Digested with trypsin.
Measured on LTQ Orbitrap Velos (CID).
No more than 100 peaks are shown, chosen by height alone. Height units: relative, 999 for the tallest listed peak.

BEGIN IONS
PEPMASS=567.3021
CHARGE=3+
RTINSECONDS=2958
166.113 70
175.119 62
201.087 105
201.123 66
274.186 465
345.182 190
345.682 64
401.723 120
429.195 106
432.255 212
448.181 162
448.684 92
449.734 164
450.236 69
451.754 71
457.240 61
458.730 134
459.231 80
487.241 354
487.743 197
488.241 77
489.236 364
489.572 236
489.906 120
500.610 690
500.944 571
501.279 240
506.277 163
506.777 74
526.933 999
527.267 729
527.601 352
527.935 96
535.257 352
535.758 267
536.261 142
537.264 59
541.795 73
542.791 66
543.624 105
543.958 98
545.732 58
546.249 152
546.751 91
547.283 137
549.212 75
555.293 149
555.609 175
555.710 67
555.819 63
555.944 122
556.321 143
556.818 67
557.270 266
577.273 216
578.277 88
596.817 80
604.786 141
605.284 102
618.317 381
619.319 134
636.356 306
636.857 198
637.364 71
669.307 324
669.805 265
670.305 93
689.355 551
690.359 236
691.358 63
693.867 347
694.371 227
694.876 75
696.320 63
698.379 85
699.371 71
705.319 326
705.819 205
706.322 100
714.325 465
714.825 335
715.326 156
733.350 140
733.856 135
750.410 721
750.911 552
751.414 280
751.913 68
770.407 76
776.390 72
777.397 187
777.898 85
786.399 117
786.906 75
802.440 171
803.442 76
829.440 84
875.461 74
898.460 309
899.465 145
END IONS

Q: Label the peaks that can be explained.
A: 432.255: y_3+; 547.283: y_4+; 618.317: y_5+; 689.355: y_6+; 345.182: y_6++; 802.440: y_7+; 401.723: y_7++; 636.356: y_12++; 693.867: y_13++; 750.410: y_14++; 500.610: y_14+++; 543.624: y_15+++; 201.087: b_2+; 429.195: b_4+; 699.371: b_7+; 770.407: b_8+; 898.460: b_9+; 449.734: b_9++; 506.277: b_10++; 541.795: b_11++; 777.397: b_15++; 457.240: y_8-NH3++; 345.682: y_6++ iso1; 450.236: b_9++ iso1; 500.944: y_14+++ iso1; 501.279: y_14+++ iso2; 506.777: b_10++ iso1; 543.958: y_15+++ iso1; 619.319: y_5+ iso1; 636.857: y_12++ iso1; 637.364: y_12++ iso2; 690.359: y_6+ iso1; 691.358: y_6+ iso2; 694.371: y_13++ iso1; 694.876: y_13++ iso2; 750.911: y_14++ iso1; 751.414: y_14++ iso2; 751.913: y_14++ iso3; 777.898: b_15++ iso1; 803.442: y_7+ iso1; 899.465: b_9+ iso1

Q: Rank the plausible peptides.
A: AELDKAAAQIAADREK
Match probability: 99%